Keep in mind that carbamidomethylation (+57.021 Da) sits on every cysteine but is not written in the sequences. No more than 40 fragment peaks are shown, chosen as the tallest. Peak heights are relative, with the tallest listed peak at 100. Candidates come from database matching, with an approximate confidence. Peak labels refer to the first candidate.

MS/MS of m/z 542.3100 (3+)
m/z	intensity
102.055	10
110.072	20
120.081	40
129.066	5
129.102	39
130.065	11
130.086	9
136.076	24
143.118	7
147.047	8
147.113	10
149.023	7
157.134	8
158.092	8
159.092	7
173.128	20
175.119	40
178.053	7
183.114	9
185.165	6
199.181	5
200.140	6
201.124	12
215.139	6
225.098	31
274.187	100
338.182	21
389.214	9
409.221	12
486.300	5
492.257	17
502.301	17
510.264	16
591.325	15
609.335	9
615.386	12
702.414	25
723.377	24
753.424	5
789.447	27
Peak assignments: 110.072 [immonium H]; 158.092 [y1-NH3]; 173.128 [internal-TV-CO]; 175.119 [y1]; 183.114 [internal-TV-H2O]; 201.124 [internal-TV]; 225.098 [b2]; 274.187 [y2]; 338.182 [b3]; 389.214 [y3]; 409.221 [b4]; 492.257 [b5-H2O]; 502.301 [y4]; 510.264 [b5]; 591.325 [b6-H2O]; 609.335 [b6]; 615.386 [y5]; 702.414 [y6]; 723.377 [b7]; 789.447 [y7]
Peptide call: SHLATVNLSSLLDVR, 90%
Mods: none; Formula: C70H121N21O23; Calculated monoisotopic mass: 1623.8944 Da; Precursor mass error: +8.5 ppm; Intensity explained: 66%; Bonds covered: 13 of 14; Protein's organism: Homo sapiens; Measured neutral mass: 1623.908 Da; Order not fixed by the main ion series: S1-H2

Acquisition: The origin of the sample is Homo sapiens. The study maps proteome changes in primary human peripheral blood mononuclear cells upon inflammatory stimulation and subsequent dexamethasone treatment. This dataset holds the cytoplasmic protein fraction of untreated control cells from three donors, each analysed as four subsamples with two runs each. Recorded for this sample: material: peripheral blood mononuclear cells; treatment: untreated control; extract: cytoplasmic proteins; method: LC-MS/MS, Q Exactive. Peptides were generated by digestion with trypsin. Fragment ions were generated by HCD.